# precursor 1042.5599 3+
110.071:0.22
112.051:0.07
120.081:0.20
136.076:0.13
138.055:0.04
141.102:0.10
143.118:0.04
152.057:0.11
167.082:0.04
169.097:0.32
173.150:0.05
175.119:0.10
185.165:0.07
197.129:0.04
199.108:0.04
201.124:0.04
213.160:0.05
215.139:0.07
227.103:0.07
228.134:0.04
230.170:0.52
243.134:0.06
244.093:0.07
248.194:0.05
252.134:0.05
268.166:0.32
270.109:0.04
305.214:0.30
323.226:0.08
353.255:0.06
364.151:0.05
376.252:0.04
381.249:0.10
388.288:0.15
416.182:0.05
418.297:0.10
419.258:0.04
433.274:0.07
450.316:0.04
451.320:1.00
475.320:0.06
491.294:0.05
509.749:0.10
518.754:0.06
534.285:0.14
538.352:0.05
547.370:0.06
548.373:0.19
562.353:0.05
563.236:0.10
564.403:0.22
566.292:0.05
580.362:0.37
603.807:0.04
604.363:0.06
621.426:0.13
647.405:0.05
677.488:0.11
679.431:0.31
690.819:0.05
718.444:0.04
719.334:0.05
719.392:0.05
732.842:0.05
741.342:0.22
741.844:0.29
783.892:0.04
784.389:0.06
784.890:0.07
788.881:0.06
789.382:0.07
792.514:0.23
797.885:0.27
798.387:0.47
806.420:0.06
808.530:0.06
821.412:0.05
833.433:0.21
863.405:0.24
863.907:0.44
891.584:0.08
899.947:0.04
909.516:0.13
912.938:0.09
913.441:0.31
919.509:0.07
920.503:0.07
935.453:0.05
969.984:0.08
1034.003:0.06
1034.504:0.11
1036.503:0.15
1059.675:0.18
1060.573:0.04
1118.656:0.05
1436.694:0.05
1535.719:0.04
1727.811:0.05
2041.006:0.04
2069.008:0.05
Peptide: [+304.2071]-NDGGMRENMATLMVLEPAVIVEK[+304.2071] (confidence 99%)
Modified residues: a TMTpro tag on the N-terminus and a TMTpro tag on K23
Monoisotopic mass: 3124.6580 Da
Matched intensity: 46%
Bond coverage: 13 of 22
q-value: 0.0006
Protein's organism: Homo sapiens
Precursor neutral mass: 3124.658 Da
Order not shown by the fragments: G3-A10, L15-E16, P17-A18
Fragment ions:
451.320 y1
798.387 b12++ isotope
863.907 b13++ isotope
580.362 y2
268.166 int PAV
679.431 y3
305.214 cleaved tag
741.844 b11++ isotope
797.885 b12++
863.405 b13++
792.514 y4
741.342 b11++
1059.675 y7
534.285 b2
1034.504 b16++ isotope
381.249 int PAVI
912.938 b14++
891.584 y5
789.382 b12-H2O++ isotope
1034.003 b16++
788.881 b12-H2O++
690.819 b10++
562.353 y2-H2O
419.258 b1
Another precursor seems to contribute: [+304.2071]-WNTDNTLGTEIAIEDQIC[+57.0215]QGLK[+304.2071] [z=3] - y2 564.403, y3 621.426, b4 821.412, y5 909.516, b5 935.453, b6 1036.503, b10 1436.694

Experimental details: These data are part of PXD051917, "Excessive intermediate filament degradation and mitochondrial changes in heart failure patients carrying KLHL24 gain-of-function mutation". The sample derives from Homo sapiens. For digestion, trypsin was used. The instrument was Orbitrap Exploris 480, and the fragmentation method was HCD.